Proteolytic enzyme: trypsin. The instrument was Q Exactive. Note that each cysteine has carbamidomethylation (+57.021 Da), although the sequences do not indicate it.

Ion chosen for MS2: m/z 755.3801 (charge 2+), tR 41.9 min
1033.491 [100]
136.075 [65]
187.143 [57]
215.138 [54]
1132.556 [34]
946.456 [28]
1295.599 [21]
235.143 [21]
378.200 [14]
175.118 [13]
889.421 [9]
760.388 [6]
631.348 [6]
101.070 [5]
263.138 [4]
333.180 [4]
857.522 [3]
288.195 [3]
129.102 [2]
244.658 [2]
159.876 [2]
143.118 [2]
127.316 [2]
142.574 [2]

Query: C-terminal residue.
R, arginine.

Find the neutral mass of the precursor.
Take the m/z, subtract 1.00728, multiply what remains by 2, and you get 1508.746 Da.

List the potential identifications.
TLYVSGEESAGQIR 99%

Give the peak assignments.
mz,ion
101.07,immonium Q
136.08,immonium Y
175.12,y1+
187.14,a2+
215.14,b2+
235.14,YV-CO internal
263.14,YV internal
378.20,b3+
631.35,y6+
760.39,y7+
889.42,y8+
946.46,y9+
1033.49,y10+
1132.56,y11+
1295.60,y12+